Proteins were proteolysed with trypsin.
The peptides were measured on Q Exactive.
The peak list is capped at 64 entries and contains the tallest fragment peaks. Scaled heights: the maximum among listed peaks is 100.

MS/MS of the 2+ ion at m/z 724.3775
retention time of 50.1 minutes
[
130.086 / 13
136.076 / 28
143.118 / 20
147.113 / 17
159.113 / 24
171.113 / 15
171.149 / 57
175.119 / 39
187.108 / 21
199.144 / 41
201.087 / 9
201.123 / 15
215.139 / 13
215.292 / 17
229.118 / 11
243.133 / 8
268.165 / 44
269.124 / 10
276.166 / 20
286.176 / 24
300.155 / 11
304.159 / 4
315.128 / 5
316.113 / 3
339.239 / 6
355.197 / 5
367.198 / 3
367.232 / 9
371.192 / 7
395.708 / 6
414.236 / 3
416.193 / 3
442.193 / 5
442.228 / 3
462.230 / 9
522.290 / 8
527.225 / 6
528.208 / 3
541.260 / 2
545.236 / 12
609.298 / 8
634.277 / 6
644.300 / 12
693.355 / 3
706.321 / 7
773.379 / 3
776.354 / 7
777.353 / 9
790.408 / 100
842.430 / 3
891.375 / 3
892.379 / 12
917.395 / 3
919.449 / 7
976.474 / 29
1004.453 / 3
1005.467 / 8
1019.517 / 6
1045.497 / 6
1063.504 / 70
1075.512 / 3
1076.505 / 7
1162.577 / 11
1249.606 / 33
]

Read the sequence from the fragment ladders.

A neutral mass of 1446.740 Da follows from the precursor at m/z 724.3775 with charge 2+.

The y series is read from the C-terminus and starts from water plus a proton (19.018):
y1 147.113: +128.095 = K
y 522.290: +375.177 = residues not identified by this step
y 693.355: +171.065 = a gap (could be G + N, in either order)
y 790.408: +97.053 = P
y 919.449: +129.041 = E
y 976.474: +57.025 = G
y 1063.504: +87.030 = S
y 1162.577: +99.073 = V
y 1249.606: +87.029 = S
From the end of the y ladder to the whole peptide (MH+): 198.14 = a mass that would fit V + V

b ions: N-terminus first, starting mass one proton (1.007):
b2 199.144: +198.137 = a mass that would fit V + V
b3 286.176: +87.032 = S

Combined: (198.137 Da)SVSGEP(171.065 Da)(375.177 Da)K. These steps give only the mass of each gap.

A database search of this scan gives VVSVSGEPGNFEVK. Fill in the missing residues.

Gap 198.137 -> VV (198.137)
Gap 171.065 -> GN (171.064)
Gap 375.177 -> FEV (375.179)
Calculated mass 1446.735 Da; observed 1446.740 Da.

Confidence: 99%
Fragment ions:
- 790.408: y(7)
- 1063.504: y(10)
- 171.149: a(2)
- 268.165: b(3)-H2O
- 199.144: b(2)
- 1249.606: y(12)
- 976.474: y(9)
- 159.113: int(VS-CO)
- 286.176: b(3)
- 187.108: int(VS)
- 147.113: y(1)
- 201.123: int(EV-CO)
- 130.086: y(1)-NH3
- 644.300: int(PGNFEV)
- 545.236: int(PGNFE)
- 1162.577: y(11)
- 229.118: int(EV)
- 269.124: int(PGN)
- 367.232: b(4)-H2O
- 522.290: y(4)
- 919.449: y(8)
- 1045.497: y(10)-H2O
- 395.708: y(7)(2+)
- 773.379: y(7)-NH3
- 416.193: int(PGNF)
- 693.355: y(6)